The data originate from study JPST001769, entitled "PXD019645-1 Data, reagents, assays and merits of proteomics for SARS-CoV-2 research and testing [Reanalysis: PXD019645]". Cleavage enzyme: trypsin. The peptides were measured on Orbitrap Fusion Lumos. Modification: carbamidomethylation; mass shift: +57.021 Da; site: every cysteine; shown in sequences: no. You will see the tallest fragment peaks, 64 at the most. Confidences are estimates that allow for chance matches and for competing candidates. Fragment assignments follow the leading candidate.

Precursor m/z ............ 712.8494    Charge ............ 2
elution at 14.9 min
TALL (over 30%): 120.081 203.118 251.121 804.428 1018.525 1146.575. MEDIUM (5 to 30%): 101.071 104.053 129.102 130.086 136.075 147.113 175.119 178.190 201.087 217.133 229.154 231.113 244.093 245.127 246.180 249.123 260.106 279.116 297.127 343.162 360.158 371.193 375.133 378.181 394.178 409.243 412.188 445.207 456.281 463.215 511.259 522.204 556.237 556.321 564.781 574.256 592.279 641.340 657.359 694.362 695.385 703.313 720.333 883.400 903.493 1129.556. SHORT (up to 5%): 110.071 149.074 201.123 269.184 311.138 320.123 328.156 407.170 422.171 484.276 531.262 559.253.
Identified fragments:
mz,ion
251.121,a2
120.081,F immonium
1018.525,y8
804.428,y6
1146.575,y9
394.178,int. TFY-H2O
657.359,y5
903.493,y7
229.154,y2-NH3
1129.556,y9-NH3
101.071,Q immonium
147.113,y1
244.093,int. QD
409.243,y3
246.180,y2
279.116,b2
564.781,y9-H2O++
130.086,y1-NH3
343.162,int. QDV
104.053,M immonium
412.188,int. TFY
136.075,Y immonium
129.102,y1-H2O
249.123,int. FT
260.106,int. MQ
375.133,int. MQD
522.204,b4
231.113,int. FT-H2O
463.215,int. DVFT
311.138,int. FY
559.253,int. FTFY
407.170,b3
Peptide matches:
* FMQDVFTFYVK [99%]
Chemical formula: C70H97N13O17S
Monoisotopic mass: 1423.6846 Da
Error: -0.3 ppm
Explained intensity: 62%
Cleavages seen: 8 of 10
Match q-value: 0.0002
Measured neutral mass: 1423.684 Da